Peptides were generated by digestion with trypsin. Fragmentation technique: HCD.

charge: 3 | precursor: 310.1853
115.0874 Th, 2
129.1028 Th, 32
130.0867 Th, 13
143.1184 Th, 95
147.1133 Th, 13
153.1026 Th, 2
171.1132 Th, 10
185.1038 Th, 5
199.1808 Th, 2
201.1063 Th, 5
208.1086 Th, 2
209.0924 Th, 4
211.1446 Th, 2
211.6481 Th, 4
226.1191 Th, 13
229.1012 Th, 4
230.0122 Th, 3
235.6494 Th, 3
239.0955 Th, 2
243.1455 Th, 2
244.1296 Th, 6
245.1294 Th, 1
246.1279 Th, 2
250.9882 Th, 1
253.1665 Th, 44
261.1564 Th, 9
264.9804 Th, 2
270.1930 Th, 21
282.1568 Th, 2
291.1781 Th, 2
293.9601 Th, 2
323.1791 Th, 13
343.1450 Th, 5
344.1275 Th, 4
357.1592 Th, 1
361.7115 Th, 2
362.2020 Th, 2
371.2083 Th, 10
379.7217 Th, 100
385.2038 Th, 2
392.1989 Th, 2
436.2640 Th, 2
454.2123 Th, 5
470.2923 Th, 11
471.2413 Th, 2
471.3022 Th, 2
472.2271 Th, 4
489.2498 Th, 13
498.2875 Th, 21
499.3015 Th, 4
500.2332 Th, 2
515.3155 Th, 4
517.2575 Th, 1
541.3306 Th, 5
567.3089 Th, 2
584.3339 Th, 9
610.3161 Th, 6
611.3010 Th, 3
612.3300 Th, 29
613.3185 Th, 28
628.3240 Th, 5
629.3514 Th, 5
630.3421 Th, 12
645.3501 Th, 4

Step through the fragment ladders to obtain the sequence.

Precursor m/z 310.1853, charge 3+, neutral mass 927.534 Da.

The y ions, taken from the C-terminus, build up from water plus a proton (19.018):
y1 147.1133: +128.0955 = K
y2 261.1564: +114.0431 = N
y3 392.1989: +131.0425 = M
y4 489.2498: +97.0509 = P
y5 645.3501: +156.1003 = R
The gap from the last y ion to the whole peptide (MH+) is 283.19, which corresponds to an open gap

The steps fix {283.19}RPMNK, where a mass stands for residues that they leave open.

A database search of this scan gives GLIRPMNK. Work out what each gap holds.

GLI weighs 283.190, for the gap of 283.19.
Whole peptide: calculated 927.532 Da, measured 927.534.

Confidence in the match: 0.99
Interpreted peaks: {"y6++": 379.7217, "a2": 143.1184, "y1-H2O": 129.1028, "int. IR": 270.1930, "int. IRPM": 498.2875, "y4": 489.2498, "y1": 147.1133, "y5++": 323.1791, "y1-NH3": 130.0867, "y6-NH3++": 371.2083, "b2": 171.1132, "y2": 261.1564, "y2-NH3": 244.1296, "y5-NH3": 628.3240, "int. PM-CO": 201.1063, "int. PMN": 343.1450, "y5": 645.3501, "int. PM": 229.1012, "y4-NH3": 472.2271, "b4-H2O++": 211.6481, "y3": 392.1989, "b2-H2O": 153.1026, "y4-H2O": 471.2413, "y7++": 436.2640, "y7+++": 291.1781, "int. RPM": 385.2038, "y2-H2O": 243.1455, "y4++": 245.1294}